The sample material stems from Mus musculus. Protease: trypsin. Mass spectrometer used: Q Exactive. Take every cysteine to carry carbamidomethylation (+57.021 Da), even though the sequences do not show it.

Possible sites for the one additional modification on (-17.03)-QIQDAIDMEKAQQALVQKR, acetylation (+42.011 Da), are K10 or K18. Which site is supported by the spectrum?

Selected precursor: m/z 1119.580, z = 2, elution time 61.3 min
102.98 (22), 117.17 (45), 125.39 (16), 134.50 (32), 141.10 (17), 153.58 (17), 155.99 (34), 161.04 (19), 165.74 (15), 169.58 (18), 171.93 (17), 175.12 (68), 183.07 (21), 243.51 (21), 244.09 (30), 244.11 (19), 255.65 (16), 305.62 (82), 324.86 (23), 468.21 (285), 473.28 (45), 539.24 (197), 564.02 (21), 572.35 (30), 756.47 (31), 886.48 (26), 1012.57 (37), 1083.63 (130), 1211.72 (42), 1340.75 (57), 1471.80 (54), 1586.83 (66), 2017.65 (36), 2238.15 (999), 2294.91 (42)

The modification is placed on K18, which gives (-17.03)-QIQDAIDMEKAQQALVQK(+42.01)R. Localization to K18 is in line with y3 at 473.28, y8 at 1012.57 and y9 at 1083.63; localization to K10 is not.

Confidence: 0.99
Annotation:
175.12	y1
473.28	y3
572.35	y4
756.47	y6
1012.57	y8
1083.63	y9
1211.72	y10
1340.75	y11
1471.80	y12
1586.83	y13
468.21	b4
539.24	b5
2238.15	precursor